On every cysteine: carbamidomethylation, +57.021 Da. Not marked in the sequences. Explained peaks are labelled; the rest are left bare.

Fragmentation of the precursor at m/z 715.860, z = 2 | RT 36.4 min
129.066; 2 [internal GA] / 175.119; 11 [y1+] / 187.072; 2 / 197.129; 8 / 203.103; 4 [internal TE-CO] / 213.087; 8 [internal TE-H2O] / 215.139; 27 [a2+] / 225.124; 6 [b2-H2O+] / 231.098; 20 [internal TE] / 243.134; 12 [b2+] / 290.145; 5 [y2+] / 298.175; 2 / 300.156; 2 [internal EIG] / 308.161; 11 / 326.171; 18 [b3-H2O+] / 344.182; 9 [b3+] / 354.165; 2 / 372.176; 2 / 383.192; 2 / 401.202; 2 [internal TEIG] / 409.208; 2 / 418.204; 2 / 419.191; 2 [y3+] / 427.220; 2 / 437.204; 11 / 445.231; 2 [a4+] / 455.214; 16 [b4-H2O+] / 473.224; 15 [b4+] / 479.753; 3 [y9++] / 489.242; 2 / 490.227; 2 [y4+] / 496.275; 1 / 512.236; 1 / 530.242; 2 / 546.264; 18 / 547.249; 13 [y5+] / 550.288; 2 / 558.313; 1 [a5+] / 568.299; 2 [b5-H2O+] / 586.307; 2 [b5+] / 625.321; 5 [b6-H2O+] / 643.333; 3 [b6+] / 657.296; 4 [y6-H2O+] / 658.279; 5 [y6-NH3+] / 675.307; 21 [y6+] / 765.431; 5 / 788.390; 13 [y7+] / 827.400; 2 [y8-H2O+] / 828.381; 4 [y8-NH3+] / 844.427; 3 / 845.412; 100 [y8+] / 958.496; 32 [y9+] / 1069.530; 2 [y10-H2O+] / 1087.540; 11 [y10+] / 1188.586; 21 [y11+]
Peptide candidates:
1. EITEIGLQGAQ(deam)DR, probability 70%
2. EITEIGLQ(deam)GAQDR, probability 25%
The peaks do not settle the modification site.
Source protein: Polyunsaturated fatty acid lipoxygenase ALOX15 (ALOX15, P16050) | Protein positions: 501-513 | Protein's organism: Homo sapiens | Precursor neutral mass: 1429.705 Da

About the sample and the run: Sample origin: Homo sapiens. Enzyme used for proteolysis: trypsin. Fragmentation method: HCD.